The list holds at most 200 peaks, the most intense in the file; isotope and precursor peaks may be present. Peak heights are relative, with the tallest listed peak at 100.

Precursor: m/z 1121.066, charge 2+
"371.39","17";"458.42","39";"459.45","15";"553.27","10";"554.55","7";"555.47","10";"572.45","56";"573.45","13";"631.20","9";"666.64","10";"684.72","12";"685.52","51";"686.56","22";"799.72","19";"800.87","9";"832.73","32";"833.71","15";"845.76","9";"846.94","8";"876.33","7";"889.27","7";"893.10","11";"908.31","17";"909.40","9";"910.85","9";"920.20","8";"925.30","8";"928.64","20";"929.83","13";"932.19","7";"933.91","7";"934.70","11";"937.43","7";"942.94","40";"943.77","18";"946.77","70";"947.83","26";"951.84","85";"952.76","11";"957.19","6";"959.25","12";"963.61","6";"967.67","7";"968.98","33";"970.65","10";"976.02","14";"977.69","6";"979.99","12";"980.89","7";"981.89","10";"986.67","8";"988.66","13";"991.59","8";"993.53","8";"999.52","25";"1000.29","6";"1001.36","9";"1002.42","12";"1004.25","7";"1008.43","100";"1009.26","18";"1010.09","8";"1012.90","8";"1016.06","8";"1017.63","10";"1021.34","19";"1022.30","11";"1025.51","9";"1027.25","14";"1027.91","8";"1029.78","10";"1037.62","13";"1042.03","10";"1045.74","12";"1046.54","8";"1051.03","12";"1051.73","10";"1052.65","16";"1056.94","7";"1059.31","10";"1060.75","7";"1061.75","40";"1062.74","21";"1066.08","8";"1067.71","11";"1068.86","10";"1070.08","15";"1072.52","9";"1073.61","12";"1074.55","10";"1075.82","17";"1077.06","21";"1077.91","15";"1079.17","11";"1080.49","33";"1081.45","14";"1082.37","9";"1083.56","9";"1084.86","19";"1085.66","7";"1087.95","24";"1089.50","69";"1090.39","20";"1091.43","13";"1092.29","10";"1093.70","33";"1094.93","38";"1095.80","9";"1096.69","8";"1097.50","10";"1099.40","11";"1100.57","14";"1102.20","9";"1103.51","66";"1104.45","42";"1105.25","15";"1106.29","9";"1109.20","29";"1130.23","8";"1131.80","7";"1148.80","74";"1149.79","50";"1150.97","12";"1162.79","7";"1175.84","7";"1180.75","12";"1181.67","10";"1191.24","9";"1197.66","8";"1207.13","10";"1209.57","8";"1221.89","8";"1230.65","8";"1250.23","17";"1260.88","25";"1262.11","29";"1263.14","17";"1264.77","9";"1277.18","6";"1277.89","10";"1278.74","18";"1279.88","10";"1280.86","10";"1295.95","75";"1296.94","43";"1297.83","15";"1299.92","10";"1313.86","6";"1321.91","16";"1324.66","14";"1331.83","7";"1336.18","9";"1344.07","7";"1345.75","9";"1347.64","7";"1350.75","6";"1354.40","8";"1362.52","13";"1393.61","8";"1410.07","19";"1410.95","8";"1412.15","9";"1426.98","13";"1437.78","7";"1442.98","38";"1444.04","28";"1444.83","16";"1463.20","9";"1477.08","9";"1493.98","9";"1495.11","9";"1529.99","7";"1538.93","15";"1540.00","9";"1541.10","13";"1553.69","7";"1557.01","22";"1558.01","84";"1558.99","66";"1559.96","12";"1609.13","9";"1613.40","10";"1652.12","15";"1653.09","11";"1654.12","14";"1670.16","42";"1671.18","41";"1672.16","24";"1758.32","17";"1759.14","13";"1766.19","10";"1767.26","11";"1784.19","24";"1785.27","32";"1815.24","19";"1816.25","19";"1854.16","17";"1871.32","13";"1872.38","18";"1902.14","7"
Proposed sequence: ILISGSLDM[+15.9949]FSDNFINSPVR
Probability: 99%
Not ruled out: none
Mods: oxidation on M9
Calculated monoisotopic mass: 2240.1147 Da
Intensity explained: 41%
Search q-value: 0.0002
Precursor neutral mass: 2240.117 Da
Order not shown by the fragments: G5-L7, D12-N13, P18-R20
Identified fragments: 371.39 y(3) | 458.42 y(4) | 459.45 y(4) iso1 | 572.45 y(5) | 573.45 y(5) iso1 | 666.64 b(7)-18 | 684.72 b(7) | 685.52 y(6) | 686.56 y(6) iso1 | 799.72 b(8) | 800.87 b(8) iso1 | 832.73 y(7) | 833.71 y(7) iso1 | 946.77 y(8) or b(9) | 951.84 y(17)(2+) | 1008.43 y(18)(2+) | 1061.75 y(9) | 1062.74 y(9) iso1 | 1075.82 b(10)-18 | 1093.70 b(10) | 1131.80 y(10)-17 | 1148.80 y(10) | 1149.79 y(10) iso1 | 1162.79 b(11)-18 | 1180.75 b(11) | 1181.67 b(11) iso1 | 1277.89 b(12)-18 or y(11)-18 | 1295.95 y(11) | 1296.94 y(11) iso1 | 1442.98 y(12) | 1444.04 y(12) iso1 | 1538.93 b(14)-18 | 1557.01 b(14) | 1558.01 y(13) | 1558.99 y(13) iso1 | 1652.12 b(15)-18 | 1670.16 b(15) | 1766.19 b(16)-18 | 1767.26 b(16)-18 iso1 | 1784.19 b(16) | 1785.27 b(16) iso1 | 1815.24 y(16) | 1816.25 y(16) iso1 | 1854.16 b(17)-17 | 1902.14 y(17)

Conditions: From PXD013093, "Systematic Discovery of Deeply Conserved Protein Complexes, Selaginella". Sample organism: Selaginella moellendorffii. Sample details: run type: fraction series; material: green tissue; extract: native protein extract, size exclusion chromatography; fraction: SEC fraction 04. The proteins had been digested by trypsin. Measurements were performed with Orbitrap Fusion Lumos as the instrument. Expect fragment mass errors of up to 0.5 m/z.